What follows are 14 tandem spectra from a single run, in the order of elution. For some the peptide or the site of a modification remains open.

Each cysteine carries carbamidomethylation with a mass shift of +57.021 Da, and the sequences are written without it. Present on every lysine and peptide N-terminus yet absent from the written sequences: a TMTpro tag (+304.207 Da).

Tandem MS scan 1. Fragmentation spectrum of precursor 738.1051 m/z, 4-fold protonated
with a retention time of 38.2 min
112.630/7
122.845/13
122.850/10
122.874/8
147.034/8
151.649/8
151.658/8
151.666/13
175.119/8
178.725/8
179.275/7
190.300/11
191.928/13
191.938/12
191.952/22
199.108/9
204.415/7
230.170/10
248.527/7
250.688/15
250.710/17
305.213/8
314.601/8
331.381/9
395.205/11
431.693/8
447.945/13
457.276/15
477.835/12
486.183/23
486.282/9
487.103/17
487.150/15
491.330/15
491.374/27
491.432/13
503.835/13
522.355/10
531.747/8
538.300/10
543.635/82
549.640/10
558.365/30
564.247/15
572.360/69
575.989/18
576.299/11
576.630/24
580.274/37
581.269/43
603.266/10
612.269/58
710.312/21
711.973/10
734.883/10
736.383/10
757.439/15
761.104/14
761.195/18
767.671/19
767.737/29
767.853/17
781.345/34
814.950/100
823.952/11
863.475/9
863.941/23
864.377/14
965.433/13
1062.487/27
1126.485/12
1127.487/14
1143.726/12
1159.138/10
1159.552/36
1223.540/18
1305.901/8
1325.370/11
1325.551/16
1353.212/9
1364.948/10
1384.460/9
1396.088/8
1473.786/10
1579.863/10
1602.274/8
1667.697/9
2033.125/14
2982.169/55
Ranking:
* KSIS[Phospho]HPESGDPPTM[Oxidation]AEGEGYR 0.70
* KS[Phospho]ISHPESGDPPTM[Oxidation]AEGEGYR 0.30
Same sequence; the site is what is uncertain.
Organism: Mus musculus
Observed mass: 2948.391 Da
Ion assignments (best match):
175.119	y1
305.213	intact tag
395.205	y3
486.183	internal PESGD
503.835	b4-H3PO4++
564.247	y5-NH3
572.360	b5-H3PO4++
576.299	b10+++
580.274	y11-CH4SO++
581.269	y5
603.266	y11-H2O++
612.269	y11++
710.312	y6
757.439	b9-H3PO4++
781.345	y7
814.950	b10-H3PO4++
863.475	b11-H3PO4++
863.941	b10++
965.433	y9-CH4SO
1062.487	y10-CH4SO
1126.485	y10
1127.487	y10 isotope
1143.726	b5-H3PO4
1223.540	y11

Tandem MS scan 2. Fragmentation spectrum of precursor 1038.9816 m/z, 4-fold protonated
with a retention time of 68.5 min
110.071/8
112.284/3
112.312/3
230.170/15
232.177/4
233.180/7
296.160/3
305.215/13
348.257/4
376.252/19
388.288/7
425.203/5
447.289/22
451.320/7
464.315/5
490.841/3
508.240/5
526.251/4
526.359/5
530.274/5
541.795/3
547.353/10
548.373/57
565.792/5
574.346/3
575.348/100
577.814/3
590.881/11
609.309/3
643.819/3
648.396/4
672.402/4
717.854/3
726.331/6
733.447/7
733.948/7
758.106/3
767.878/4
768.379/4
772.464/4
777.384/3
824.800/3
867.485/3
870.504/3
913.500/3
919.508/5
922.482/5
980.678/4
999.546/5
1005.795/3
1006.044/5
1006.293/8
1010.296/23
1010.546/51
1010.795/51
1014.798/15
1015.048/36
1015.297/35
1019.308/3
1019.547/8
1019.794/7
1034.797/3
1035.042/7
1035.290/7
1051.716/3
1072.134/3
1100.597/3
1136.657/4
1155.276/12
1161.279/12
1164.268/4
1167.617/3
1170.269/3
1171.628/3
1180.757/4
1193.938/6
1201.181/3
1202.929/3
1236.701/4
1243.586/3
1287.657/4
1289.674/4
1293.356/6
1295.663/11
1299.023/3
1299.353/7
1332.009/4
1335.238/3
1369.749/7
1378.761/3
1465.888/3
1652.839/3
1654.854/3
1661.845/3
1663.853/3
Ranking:
* GEGSSSLHASS[Phospho]FTPGTSPTSVSSLDEDSDSSPSHK 0.35
* GEGSSSLHASSFT[Phospho]PGTSPTSVSSLDEDSDSSPSHK 0.10
* GEGSSSLHAS[Phospho]SFTPGTSPTSVSSLDEDSDSSPSHK 0.05
Same sequence; the site is what is uncertain.
Observed mass: 4151.897 Da
Ion assignments (best match):
110.071	immonium H
305.215	intact tag
451.320	y1
530.274	b8++
565.792	b9++
609.309	b10++
643.819	b11-H3PO4++
767.878	b13-H3PO4++
768.379	b13-H3PO4++ isotope
772.464	y4
922.482	b7

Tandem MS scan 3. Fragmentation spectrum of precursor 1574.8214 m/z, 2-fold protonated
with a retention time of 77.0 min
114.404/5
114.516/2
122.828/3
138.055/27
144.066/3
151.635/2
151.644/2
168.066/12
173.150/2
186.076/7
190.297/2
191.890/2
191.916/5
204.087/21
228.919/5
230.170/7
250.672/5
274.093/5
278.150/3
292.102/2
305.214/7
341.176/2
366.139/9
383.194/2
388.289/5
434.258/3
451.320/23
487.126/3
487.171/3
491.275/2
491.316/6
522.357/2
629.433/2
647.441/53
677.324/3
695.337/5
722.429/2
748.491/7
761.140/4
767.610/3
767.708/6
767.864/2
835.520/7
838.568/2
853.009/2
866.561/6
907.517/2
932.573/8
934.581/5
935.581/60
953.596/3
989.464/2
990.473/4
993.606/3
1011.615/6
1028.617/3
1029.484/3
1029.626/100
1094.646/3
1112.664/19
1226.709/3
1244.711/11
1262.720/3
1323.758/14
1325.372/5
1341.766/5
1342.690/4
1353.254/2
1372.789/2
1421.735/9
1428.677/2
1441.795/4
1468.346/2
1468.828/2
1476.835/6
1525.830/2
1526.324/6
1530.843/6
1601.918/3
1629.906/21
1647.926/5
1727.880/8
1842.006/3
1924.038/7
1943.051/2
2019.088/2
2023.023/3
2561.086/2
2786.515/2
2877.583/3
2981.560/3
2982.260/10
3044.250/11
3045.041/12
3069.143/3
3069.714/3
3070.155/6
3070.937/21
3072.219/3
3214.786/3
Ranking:
* EKS[Phospho]PPDQSAVPNT[Phospho]PPSTPVK 0.65
* EKSPPDQS[Phospho]AVPNT[Phospho]PPSTPVK 0.35
Same sequence; the site is what is uncertain.
Organism: Mus musculus
Observed mass: 3147.628 Da
Ion assignments (best match):
305.214	intact tag
383.194	internal PPST
434.258	b1
451.320	y1
629.433	y3-H2O
647.441	y3
748.491	y4
835.520	y5
838.568	a2
866.561	b2
932.573	y6
935.581	b3-H3PO4
1011.615	y7-H2O
1029.626	y7
1112.664	y8-H3PO4
1226.709	y9-H3PO4
1244.711	b6-H3PO4
1323.758	y10-H3PO4
1342.690	b6
1421.735	y10
1525.830	precursor-H3PO4++
1526.324	precursor-H3PO4++ isotope
1530.843	b9-H3PO4
1629.906	b10-H3PO4
1727.880	b10

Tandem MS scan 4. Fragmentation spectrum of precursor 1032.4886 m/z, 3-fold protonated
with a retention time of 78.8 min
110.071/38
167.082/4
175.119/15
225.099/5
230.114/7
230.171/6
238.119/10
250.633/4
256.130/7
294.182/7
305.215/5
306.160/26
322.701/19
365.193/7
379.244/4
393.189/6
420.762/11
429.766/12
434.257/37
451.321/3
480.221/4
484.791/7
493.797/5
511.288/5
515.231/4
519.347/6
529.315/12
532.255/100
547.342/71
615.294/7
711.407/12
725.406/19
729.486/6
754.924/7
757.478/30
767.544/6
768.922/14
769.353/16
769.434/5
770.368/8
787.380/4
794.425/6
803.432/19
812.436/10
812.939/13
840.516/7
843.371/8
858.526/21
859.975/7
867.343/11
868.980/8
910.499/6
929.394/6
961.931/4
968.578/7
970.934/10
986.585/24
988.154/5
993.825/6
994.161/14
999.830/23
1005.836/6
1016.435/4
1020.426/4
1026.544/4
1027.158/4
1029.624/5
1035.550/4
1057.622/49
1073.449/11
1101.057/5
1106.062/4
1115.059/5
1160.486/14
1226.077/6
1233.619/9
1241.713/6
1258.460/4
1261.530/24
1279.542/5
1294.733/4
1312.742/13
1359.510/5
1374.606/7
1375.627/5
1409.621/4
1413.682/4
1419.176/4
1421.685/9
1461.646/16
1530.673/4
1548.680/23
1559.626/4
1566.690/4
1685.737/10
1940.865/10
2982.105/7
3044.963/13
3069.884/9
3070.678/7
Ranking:
* ELPLTQAPSAHSSITSGSCPGT[Phospho]PEMR 0.99
Intensity explained: 74%
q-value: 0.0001
Organism: Mus musculus
Observed mass: 3094.444 Da
Ion assignments:
110.071	immonium H
175.119	y1
225.099	internal HS
230.114	internal TQ
238.119	internal APS-H2O
256.130	internal APS
305.215	intact tag
306.160	y2
393.189	internal PSAH
434.257	b1
480.221	internal PSAHS
511.288	internal PLTQA
515.231	y4-NH3
519.347	a2
532.255	y4
547.342	b2
615.294	y5-H3PO4
725.406	b11++
729.486	a4
757.478	b4
768.922	b12++
803.432	b13-H2O++
812.436	b13++
812.939	b13++ isotope
840.516	b5-H2O
843.371	y16-H3PO4++
858.526	b5
859.975	b14-H2O++
867.343	y7
868.980	b14++
910.499	b15-H2O++
929.394	y8-H3PO4
968.578	b6-H2O
970.934	y19-H3PO4++
986.585	b6
999.830	precursor-H3PO4+++
1016.435	y9-H3PO4
1029.624	a7
1057.622	b7
1073.449	y10-H3PO4
1106.062	b19-H2O++
1115.059	b19++
1160.486	y11-H3PO4
1226.077	y24-H3PO4++
1233.619	b22-H3PO4++
1241.713	b9
1258.460	y11
1261.530	y12-H3PO4
1294.733	b10-H2O
1312.742	b10
1359.510	y12
1374.606	y13-H3PO4
1461.646	y14-H3PO4
1548.680	y15-H3PO4
1559.626	y14
1685.737	y16-H3PO4
1940.865	y19-H3PO4

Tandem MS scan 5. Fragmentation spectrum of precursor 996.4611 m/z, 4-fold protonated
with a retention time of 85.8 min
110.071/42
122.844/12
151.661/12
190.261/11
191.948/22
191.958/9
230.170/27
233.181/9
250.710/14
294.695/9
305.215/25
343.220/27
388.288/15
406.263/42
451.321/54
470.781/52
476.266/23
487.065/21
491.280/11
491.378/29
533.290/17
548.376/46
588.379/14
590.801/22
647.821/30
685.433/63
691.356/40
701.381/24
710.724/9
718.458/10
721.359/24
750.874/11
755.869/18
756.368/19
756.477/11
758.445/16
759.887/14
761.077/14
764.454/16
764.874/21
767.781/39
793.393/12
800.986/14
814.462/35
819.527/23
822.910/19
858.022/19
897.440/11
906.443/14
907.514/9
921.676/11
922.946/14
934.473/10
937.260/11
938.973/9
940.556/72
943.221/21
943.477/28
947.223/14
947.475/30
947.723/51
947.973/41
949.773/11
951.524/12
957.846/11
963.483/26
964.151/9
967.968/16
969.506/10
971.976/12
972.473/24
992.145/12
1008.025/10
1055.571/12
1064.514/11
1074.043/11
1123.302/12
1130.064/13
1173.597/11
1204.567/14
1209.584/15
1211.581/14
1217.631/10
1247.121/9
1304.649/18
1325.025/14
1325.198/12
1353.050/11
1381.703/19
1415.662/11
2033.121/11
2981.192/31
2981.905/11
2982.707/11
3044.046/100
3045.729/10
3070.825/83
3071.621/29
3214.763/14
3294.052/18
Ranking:
* TPS[Phospho]ELHNDNFSLSTIAEGS[Phospho]HPNDDPSAPHK 0.95
Intensity explained: 37%
Organism: Mus musculus
Observed mass: 3981.815 Da
Ion assignments:
110.071	immonium H
294.695	y2++
305.215	intact tag
343.220	y3++
406.263	b1
451.321	y1
470.781	y6++
476.266	b6-H3PO4++
533.290	b7-H3PO4++
588.379	y2
590.801	b8-H3PO4++
647.821	b9-H3PO4++
685.433	y3
691.356	y10++
701.381	b4-H3PO4
721.359	b10-H3PO4++
750.874	y11-H2O++
756.477	y4
759.887	y11++
764.874	b11-H3PO4++
814.462	b5-H3PO4
822.910	y13-H3PO4++
922.946	y15-H3PO4++
940.556	y6
951.524	b6-H3PO4
1130.064	y19-H3PO4++
1173.597	y20-H3PO4++
1247.121	y21-H3PO4++
1381.703	y10

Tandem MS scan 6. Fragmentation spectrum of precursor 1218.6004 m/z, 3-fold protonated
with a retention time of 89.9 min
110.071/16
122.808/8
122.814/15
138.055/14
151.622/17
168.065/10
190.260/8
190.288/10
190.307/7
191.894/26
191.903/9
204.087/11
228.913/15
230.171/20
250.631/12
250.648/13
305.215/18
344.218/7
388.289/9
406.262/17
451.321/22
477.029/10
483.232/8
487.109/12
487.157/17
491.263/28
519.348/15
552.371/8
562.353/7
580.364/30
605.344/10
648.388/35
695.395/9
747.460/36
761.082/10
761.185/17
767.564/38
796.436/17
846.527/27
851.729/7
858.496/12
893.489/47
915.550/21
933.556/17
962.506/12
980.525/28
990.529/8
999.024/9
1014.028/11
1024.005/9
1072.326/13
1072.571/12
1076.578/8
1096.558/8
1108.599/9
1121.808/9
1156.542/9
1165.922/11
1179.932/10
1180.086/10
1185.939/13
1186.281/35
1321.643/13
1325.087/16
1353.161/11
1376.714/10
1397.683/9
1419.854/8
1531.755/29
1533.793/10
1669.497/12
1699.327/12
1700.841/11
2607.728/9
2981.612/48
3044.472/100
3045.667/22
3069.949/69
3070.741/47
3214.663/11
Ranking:
* TLEVVSPS[Phospho]QSVTGSAGHTPYYQSPTDEK 0.35
* TLEVVSPSQSVTGSAGHT[Phospho]PYYQSPTDEK 0.20
* TLEVVSPSQS[Phospho]VTGSAGHTPYYQSPTDEK 0.20
* TLEVVSPSQSVTGS[Phospho]AGHTPYYQSPTDEK 0.10
Same sequence; the site is what is uncertain.
Organism: Mus musculus
Observed mass: 3652.779 Da
Ion assignments (best match):
110.071	immonium H
305.215	intact tag
406.262	b1
451.321	y1
519.348	b2
562.353	y2-H2O
580.364	y2
648.388	b3
695.395	y3
747.460	b4
796.436	y4
846.527	b5
893.489	y5
915.550	b6-H2O
933.556	b6
962.506	y6-H2O
980.525	y6
1156.542	y19-NH3++
1185.939	precursor-H3PO4+++
1186.281	precursor-H3PO4+++ isotope
1531.755	y10

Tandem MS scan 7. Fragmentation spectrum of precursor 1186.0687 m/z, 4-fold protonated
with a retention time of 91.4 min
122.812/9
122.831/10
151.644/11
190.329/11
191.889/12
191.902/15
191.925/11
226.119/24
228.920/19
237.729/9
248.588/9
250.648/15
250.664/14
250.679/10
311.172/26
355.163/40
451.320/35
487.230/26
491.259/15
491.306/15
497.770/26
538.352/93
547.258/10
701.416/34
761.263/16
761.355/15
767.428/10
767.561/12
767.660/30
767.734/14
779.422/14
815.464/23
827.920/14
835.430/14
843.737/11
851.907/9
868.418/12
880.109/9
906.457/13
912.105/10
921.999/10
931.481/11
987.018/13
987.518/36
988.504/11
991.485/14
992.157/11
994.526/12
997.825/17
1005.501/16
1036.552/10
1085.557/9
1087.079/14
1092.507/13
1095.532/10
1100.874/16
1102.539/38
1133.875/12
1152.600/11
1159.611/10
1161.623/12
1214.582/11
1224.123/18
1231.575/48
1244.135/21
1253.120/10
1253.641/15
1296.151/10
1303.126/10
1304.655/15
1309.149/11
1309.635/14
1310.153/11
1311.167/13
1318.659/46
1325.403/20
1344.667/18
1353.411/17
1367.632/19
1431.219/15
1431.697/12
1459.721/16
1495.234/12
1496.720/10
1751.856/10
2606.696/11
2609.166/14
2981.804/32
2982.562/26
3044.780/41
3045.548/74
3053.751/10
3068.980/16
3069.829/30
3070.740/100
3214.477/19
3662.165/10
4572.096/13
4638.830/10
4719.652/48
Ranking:
* RYVS[Phospho]SDGTEKEEVTM[Oxidation]QGMPQEPVNIEDGDNYSK 0.55
* RYVSS[Phospho]DGTEKEEVTM[Oxidation]QGMPQEPVNIEDGDNYSK 0.35
Same sequence; the site is what is uncertain.
Organism: Mus musculus
Observed mass: 4740.246 Da
Ion assignments (best match):
311.172	internal PVN
355.163	internal PQE
451.320	y1
497.770	b6-H3PO4++
538.352	y2
701.416	y3
815.464	y4
827.920	y12++
906.457	b10++
921.999	b11-H3PO4++
987.518	y6
994.526	b6-H3PO4
1092.507	b6
1102.539	y7
1152.600	b8-H3PO4
1224.123	b16-H3PO4++
1231.575	y8
1344.667	y9
1495.234	b21-H3PO4++

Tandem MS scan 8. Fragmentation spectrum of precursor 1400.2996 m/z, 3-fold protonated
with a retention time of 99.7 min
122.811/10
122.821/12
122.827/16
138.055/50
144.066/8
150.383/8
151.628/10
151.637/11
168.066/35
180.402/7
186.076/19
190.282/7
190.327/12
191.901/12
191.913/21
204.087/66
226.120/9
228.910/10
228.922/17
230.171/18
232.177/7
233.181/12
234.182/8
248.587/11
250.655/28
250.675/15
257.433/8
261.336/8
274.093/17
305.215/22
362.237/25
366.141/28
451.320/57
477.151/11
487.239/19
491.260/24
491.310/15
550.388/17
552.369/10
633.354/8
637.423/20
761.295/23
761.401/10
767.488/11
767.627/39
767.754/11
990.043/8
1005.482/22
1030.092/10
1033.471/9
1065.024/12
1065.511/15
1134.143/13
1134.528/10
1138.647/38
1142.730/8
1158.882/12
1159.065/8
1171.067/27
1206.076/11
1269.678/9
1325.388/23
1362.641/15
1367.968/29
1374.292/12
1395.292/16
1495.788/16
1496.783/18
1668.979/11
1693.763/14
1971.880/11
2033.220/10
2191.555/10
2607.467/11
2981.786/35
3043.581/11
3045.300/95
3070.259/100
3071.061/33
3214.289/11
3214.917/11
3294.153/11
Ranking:
* GPSSQEDESGGLEDS[Phospho]PDRGACSTPEMPQFESVK 0.30
* GPSSQEDES[Phospho]GGLEDSPDRGACSTPEMPQFESVK 0.30
* GPSSQEDESGGLEDSPDRGACST[Phospho]PEMPQFESVK 0.20
* GPSSQEDESGGLEDSPDRGACS[Phospho]TPEMPQFESVK 0.10
Same sequence; the site is what is uncertain.
Organism: Mus musculus
Observed mass: 4197.877 Da
Ion assignments (best match):
305.215	intact tag
362.237	b1
451.320	y1
550.388	y2
633.354	b4
637.423	y3
1005.482	b7
1134.528	b8
1138.647	y7
1269.678	y8
1495.788	y10
1496.783	y10 isotope

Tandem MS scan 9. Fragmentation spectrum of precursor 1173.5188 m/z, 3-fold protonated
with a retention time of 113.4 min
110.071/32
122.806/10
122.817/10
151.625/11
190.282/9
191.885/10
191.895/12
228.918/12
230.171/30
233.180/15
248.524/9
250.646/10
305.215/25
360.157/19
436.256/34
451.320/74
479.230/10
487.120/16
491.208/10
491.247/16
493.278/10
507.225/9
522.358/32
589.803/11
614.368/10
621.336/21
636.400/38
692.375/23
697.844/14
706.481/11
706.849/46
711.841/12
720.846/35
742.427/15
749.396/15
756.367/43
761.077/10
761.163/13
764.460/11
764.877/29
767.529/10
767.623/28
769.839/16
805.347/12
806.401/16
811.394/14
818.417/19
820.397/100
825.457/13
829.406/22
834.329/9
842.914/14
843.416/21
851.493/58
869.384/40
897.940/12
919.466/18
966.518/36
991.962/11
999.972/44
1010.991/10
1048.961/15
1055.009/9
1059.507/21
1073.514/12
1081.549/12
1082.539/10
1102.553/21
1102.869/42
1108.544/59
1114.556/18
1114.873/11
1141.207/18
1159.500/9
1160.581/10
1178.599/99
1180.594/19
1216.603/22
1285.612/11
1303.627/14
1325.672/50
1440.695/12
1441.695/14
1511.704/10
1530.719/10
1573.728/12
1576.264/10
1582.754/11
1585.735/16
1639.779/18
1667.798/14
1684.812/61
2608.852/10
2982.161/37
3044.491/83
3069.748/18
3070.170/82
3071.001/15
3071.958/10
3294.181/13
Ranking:
* MGQAGS[Phospho]TISNS[Phospho]HAQPFDFPDDSQNAK 0.40
* MGQAGS[Phospho]TIS[Phospho]NSHAQPFDFPDDSQNAK 0.40
* MGQAGST[Phospho]ISNS[Phospho]HAQPFDFPDDSQNAK 0.10
* MGQAGST[Phospho]IS[Phospho]NSHAQPFDFPDDSQNAK 0.10
Same sequence; the site is what is uncertain.
Organism: Mus musculus
Observed mass: 3517.535 Da
Ion assignments (best match):
110.071	immonium H
305.215	intact tag
360.157	internal PFD
436.256	b1
451.320	y1
493.278	b2
507.225	internal PFDF
522.358	y2
589.803	y8++
621.336	b3
636.400	y3
692.375	b4
711.841	y10-H2O++
720.846	y10++
749.396	b5
764.460	y4
818.417	b6-H3PO4
842.914	y12++
843.416	y12++ isotope
851.493	y5
897.940	y13-H2O++
919.466	b7-H3PO4
966.518	y6
1010.991	y15++
1081.549	y7
1160.581	y8-H2O
1178.599	y8
1325.672	y9
1440.695	y10
1441.695	y10 isotope
1667.798	y12-NH3
1684.812	y12

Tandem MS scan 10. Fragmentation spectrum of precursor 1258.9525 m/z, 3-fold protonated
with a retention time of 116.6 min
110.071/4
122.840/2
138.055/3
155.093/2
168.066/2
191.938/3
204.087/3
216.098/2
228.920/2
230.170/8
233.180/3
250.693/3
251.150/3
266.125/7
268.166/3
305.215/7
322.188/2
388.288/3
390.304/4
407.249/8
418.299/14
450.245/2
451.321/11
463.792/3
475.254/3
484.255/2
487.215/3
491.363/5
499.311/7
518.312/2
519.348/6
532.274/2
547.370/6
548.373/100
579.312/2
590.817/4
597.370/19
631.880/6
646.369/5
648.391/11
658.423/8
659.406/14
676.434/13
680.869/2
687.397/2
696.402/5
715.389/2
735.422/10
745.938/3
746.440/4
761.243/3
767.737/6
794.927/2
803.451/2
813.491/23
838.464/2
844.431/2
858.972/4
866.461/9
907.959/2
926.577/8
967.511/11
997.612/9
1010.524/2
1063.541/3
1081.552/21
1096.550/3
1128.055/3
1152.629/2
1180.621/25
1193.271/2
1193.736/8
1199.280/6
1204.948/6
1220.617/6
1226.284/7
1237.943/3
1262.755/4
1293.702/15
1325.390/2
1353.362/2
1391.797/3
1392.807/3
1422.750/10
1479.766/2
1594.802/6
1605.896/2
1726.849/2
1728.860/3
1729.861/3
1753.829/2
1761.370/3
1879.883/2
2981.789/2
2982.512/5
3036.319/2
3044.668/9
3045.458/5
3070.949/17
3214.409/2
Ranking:
* LTESMTNVLEGDSM[Oxidation]DQDVES[Phospho]PVAIHQPK 0.99
Intensity explained: 74%
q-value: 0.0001
Organism: Mus musculus
Observed mass: 3773.836 Da
Ion assignments:
110.071	immonium H
216.098	internal TN
251.150	internal IH
266.125	internal HQ
268.166	internal PVA
305.215	intact tag
322.188	internal AIH
390.304	a1
407.249	y4++
418.299	b1
450.245	internal AIHQ
451.321	y1
463.792	y5++
499.311	y6++
518.312	internal PVAIH
519.348	b2
548.373	y2
597.370	y8++
631.880	y9-H3PO4++
646.369	internal PVAIHQ
648.391	b3
658.423	y3-H2O
659.406	y3-NH3
676.434	y3
680.869	y9++
696.402	y10-H3PO4++
735.422	b4
745.938	y11-H3PO4++
746.440	y11-H3PO4++ isotope
794.927	y11++
803.451	y12-H3PO4++
813.491	y4
838.464	a5
866.461	b5
907.959	y13-NH3++
926.577	y5
967.511	b6
997.612	y6
1063.541	b7-H2O
1081.552	b7
1128.055	y18-H3PO4++
1152.629	a8
1180.621	b8
1193.736	y8
1226.284	precursor-H3PO4+++
1262.755	y9-H3PO4
1293.702	b9
1391.797	y10-H3PO4
1392.807	y10-H3PO4 isotope
1422.750	b10
1479.766	b11
1594.802	b12
1605.896	y12-H3PO4
1879.883	b15-CH4SO

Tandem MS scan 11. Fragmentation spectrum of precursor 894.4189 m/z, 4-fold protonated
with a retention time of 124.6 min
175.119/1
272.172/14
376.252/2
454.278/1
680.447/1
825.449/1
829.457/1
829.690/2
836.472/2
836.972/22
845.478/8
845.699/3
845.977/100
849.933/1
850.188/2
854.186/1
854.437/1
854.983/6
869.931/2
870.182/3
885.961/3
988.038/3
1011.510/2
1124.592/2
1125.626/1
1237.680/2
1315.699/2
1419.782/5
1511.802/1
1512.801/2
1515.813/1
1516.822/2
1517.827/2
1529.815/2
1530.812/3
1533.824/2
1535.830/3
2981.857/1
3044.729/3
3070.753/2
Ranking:
* RGS[Phospho]MNNEM[Oxidation]LS[Phospho]PEVGPVRDPLADGVEVLGR 0.30
* RGS[Phospho]M[Oxidation]NNEMLS[Phospho]PEVGPVRDPLADGVEVLGR 0.25
Same sequence; the site is what is uncertain.
Observed mass: 3573.646 Da
Ion assignments (best match):
175.119	y1
825.449	y16++
869.931	precursor-H3PO4++++
870.182	precursor-H3PO4++++ isotope
988.038	y19++
1125.626	y11

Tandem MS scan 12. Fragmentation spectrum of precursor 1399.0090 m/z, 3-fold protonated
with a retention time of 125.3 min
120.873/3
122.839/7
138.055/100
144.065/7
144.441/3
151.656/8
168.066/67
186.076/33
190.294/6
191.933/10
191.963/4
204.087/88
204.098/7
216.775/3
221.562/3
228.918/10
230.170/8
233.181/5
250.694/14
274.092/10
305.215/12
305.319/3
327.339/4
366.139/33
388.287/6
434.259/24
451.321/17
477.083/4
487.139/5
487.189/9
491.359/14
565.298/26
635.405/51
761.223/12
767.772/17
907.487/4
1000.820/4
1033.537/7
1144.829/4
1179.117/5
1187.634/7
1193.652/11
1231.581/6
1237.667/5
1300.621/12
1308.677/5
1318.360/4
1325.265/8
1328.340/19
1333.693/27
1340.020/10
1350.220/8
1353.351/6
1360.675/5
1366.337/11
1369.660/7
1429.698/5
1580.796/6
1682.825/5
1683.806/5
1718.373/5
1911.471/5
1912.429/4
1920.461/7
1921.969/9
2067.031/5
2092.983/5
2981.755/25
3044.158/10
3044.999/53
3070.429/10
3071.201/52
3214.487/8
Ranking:
* EMPGSNIES[Phospho]S[Phospho]PEVEERPAVLSALDQSQSQPSK 0.70
* EMPGS[Phospho]NIESS[Phospho]PEVEERPAVLSALDQSQSQPSK 0.15
Same sequence; the site is what is uncertain.
Organism: Mus musculus
Observed mass: 4194.005 Da
Ion assignments (best match):
305.215	intact tag
434.259	b1
451.321	y1
565.298	b2
635.405	y3
1033.537	b7
1179.117	y19-NH3++
1187.634	y19++
1193.652	y8
1308.677	y9
1350.220	y22++
1366.337	precursor-H3PO4+++

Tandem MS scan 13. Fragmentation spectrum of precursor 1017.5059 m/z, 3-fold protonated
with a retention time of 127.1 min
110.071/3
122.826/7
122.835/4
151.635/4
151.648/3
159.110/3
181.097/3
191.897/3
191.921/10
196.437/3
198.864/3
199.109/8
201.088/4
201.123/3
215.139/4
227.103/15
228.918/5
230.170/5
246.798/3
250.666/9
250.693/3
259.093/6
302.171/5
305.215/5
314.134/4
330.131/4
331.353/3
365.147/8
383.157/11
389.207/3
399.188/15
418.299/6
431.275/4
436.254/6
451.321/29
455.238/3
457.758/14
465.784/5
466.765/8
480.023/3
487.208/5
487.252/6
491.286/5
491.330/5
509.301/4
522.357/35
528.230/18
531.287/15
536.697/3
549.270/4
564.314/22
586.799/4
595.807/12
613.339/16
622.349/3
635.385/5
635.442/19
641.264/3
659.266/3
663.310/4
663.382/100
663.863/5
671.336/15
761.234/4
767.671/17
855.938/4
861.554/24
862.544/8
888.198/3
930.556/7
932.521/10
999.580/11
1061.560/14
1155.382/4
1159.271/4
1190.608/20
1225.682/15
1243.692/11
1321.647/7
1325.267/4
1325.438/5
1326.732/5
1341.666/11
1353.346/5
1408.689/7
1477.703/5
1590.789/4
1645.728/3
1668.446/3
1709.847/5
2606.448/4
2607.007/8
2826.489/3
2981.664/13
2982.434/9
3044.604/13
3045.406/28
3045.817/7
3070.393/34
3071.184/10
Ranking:
* MQVPTAEEMSSLTPESS[Phospho]PELAK 0.98
Intensity explained: 44%
Organism: Mus musculus
Observed mass: 3049.496 Da
Ion assignments:
302.171	internal SLT
305.215	intact tag
314.134	internal PES
330.131	internal AEE
389.207	internal SSLT
399.188	internal PTAE
431.275	y5++
436.254	b1
451.321	y1
465.784	y6-H3PO4++
509.301	y7-H3PO4++
522.357	y2
528.230	internal PTAEE
564.314	b2
622.349	y9-H3PO4++
635.385	a3
635.442	y3
663.382	b3
671.336	y9++
930.556	y6-H3PO4
932.521	b6
1061.560	b7
1190.608	b8
1243.692	y9-H3PO4
1321.647	b9
1341.666	y9
1408.689	b10
1477.703	b11-H2O
1590.789	b12-H2O
1709.847	b13

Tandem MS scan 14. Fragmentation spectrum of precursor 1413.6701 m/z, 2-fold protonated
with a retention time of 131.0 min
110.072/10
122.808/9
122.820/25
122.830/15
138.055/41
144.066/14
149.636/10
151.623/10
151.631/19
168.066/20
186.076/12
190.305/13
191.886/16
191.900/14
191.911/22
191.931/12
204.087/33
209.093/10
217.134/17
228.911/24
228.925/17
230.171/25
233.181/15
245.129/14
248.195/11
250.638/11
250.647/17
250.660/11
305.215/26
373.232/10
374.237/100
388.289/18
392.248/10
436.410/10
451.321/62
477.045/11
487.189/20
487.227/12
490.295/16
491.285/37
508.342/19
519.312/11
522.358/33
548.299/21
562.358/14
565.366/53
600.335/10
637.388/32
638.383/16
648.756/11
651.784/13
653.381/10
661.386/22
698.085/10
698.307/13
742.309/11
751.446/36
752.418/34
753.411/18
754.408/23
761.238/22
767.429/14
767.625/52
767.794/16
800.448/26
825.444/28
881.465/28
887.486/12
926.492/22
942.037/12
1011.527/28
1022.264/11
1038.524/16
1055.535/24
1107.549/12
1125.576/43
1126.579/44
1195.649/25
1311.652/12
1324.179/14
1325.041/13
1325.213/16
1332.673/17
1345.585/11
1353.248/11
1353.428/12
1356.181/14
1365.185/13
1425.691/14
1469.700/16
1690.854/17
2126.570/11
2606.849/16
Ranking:
* S[Phospho]PESLSSPAM[Oxidation]EDLAMEWGGK 0.90
Intensity explained: 18%
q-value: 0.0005
Organism: Mus musculus
Observed mass: 2825.326 Da
Ion assignments:
305.215	intact tag
451.321	y1
508.342	y2
565.366	y3
600.335	b3-H3PO4
698.307	b3
751.446	y4
800.448	b5-H3PO4
887.486	b6-H3PO4
1011.527	y6
1195.649	y8
1690.854	y13-CH4SO

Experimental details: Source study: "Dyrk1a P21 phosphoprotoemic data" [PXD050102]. Species sampled: Mus musculus. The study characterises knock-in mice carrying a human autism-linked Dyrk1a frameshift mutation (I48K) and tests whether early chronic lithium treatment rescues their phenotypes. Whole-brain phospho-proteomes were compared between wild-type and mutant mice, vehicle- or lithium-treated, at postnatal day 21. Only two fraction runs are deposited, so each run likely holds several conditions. Protein cleavage by trypsin. The instrument was Orbitrap Fusion, and the fragmentation method was HCD.